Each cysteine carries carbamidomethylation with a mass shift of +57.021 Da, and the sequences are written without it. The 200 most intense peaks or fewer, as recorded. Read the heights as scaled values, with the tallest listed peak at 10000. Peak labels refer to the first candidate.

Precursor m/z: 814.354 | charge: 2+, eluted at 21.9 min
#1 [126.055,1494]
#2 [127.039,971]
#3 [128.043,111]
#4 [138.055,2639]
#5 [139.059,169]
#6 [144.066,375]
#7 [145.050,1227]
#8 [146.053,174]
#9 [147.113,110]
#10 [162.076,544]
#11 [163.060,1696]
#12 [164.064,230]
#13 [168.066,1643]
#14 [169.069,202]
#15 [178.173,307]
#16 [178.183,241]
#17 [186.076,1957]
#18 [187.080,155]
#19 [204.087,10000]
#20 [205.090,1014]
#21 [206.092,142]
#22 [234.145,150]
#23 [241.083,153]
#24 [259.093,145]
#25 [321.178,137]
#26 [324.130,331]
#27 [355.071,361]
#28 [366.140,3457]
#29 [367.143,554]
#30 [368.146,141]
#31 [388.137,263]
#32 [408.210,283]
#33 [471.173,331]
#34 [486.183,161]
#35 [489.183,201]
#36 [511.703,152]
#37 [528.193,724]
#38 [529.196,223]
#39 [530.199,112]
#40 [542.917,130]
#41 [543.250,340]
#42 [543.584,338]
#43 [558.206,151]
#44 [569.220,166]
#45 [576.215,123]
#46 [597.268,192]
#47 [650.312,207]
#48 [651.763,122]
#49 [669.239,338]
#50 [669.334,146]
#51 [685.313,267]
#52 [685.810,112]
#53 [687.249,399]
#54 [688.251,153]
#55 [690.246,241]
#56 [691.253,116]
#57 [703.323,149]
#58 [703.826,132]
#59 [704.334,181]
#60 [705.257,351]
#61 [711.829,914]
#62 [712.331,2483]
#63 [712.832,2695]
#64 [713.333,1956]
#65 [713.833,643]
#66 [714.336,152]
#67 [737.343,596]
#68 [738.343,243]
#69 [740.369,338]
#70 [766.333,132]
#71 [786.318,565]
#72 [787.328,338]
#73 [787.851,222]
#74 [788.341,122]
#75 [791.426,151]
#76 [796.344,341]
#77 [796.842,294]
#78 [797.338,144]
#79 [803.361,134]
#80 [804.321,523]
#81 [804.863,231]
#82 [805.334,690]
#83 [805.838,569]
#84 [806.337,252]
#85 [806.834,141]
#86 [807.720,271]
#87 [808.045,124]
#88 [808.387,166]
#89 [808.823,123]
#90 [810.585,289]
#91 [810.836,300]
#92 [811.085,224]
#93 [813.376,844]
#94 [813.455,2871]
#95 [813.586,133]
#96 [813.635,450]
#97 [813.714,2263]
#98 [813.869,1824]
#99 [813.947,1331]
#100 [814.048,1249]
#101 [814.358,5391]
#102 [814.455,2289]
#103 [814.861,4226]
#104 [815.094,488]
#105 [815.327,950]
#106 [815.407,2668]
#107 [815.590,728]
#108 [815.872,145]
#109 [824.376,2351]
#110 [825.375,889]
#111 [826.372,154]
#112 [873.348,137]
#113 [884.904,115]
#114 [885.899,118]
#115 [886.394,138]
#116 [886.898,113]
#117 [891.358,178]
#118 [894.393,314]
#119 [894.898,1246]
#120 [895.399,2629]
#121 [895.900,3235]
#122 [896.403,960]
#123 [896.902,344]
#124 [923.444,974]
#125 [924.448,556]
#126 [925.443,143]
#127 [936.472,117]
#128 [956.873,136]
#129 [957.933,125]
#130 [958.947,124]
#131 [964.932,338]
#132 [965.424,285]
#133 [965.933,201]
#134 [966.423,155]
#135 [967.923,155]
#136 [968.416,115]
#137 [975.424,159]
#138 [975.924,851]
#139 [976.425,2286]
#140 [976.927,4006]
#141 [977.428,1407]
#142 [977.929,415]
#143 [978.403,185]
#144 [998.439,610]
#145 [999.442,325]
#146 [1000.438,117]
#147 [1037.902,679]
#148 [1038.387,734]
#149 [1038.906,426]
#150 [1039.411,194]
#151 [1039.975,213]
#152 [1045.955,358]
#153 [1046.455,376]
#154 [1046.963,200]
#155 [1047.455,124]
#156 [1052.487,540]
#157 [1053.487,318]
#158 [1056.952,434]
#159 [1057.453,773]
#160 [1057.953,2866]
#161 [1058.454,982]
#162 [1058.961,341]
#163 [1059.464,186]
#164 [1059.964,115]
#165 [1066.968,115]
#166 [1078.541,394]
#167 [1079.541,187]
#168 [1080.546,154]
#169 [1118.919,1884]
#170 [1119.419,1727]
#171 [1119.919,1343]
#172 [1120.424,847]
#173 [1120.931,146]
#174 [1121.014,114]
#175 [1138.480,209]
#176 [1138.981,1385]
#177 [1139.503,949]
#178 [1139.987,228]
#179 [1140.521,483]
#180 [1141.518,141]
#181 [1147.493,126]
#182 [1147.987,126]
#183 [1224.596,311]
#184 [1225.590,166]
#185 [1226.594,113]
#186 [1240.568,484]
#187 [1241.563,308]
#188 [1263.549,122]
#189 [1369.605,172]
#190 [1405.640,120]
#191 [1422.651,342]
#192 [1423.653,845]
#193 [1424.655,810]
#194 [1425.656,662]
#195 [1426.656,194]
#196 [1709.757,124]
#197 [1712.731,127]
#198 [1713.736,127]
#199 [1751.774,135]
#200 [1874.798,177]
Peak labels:
mz,ion
147.113,y1
234.145,y2
241.083,b2-H2O
259.093,b2
321.178,y3
388.137,b3
408.210,y4
471.173,b4-H2O
489.183,b4
558.206,b5-H2O
576.215,b5
650.312,y6
685.313,y13^2
685.810,y13^2 iso1
687.249,b6-H2O
688.251,b6-H2O iso1
705.257,b6
737.343,y7
738.343,y7 iso1
786.318,b7-H2O
787.328,b7-H2O iso1
804.321,b7
824.376,y8
825.375,y8 iso1
826.372,y8 iso2
873.348,b8-H2O
891.358,b8
923.444,y9
924.448,y9 iso1
925.443,y9 iso2
1052.487,y10
1053.487,y10 iso1
1240.568,y12
1241.563,y12 iso1
1369.605,y13
Rank 1: EEQ(+0.98)TSEVSSNQSSSK
ID confidence: probable
Formula: C62H102N18O33
Calculated mass: 1626.6857 Da
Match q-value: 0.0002
Source protein: Trafficking protein particle complex subunit 12 (Trappc12, Q8K2L8)
Location: 183-197
Taxon: Mus musculus

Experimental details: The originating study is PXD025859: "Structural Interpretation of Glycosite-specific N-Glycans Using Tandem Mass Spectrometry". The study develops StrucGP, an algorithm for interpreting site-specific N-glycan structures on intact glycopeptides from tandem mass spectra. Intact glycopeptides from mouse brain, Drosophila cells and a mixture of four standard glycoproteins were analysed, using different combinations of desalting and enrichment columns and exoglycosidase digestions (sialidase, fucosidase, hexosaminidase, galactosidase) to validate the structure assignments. Experimental condition: organism: Mus musculus; material: brain; treatment: sialidase. Proteolysis: trypsin. Instrument and fragmentation method: Orbitrap Fusion Lumos, HCD.